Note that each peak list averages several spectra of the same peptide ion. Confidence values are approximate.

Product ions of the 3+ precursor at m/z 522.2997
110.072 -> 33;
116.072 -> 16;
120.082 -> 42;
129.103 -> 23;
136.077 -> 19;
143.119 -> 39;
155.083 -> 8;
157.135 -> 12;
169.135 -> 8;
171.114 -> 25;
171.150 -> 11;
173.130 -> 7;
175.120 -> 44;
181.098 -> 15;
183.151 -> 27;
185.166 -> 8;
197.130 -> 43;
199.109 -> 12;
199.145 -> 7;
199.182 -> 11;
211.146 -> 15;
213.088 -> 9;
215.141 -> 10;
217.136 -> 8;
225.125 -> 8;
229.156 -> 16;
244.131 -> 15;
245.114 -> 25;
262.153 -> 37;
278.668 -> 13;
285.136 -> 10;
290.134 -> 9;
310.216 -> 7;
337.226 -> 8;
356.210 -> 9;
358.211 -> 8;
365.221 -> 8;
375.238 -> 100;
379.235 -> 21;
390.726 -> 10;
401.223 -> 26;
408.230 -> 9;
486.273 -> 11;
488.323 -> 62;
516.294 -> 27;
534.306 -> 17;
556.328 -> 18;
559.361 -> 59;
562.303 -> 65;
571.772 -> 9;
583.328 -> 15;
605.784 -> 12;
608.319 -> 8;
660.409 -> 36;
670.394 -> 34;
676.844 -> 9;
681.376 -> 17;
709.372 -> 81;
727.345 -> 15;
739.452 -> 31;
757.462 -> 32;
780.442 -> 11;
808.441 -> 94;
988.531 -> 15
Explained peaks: 175.120 y1, 262.153 y2, 375.238 y3, 488.323 y4, 559.361 y5, 660.409 y6, 757.462 y7, 379.235 y7²⁺, 225.125 b2, 562.303 b5, 709.372 b6, 808.441 b7, 358.211 y3-NH3, 739.452 y7-H2O, 988.531 b9-H2O, 197.130 a2, 534.306 a5, 681.376 a6, 780.442 a7, 171.114 int. PT-CO, 181.098 int. PT-H2O, 199.109 int. PT, 285.136 int. HF, 110.072 imm H, 120.082 imm F
Leading candidate: Q[Gln->pyro-Glu]ISLHFVPTAILSR
Reliability: secure, 99%
Mods: cyclisation to pyroglutamate on Q1
Chemical formula: C73H117N19O19
Monoisotopic mass: 1563.8773 Da
Explained intensity: 62%
Source protein: Molybdopterin adenylyltransferase (mog, P0AF03)
Residues: 105-118
Protein's organism: Escherichia coli

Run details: The material is from Escherichia coli. Fragmentation used: HCD.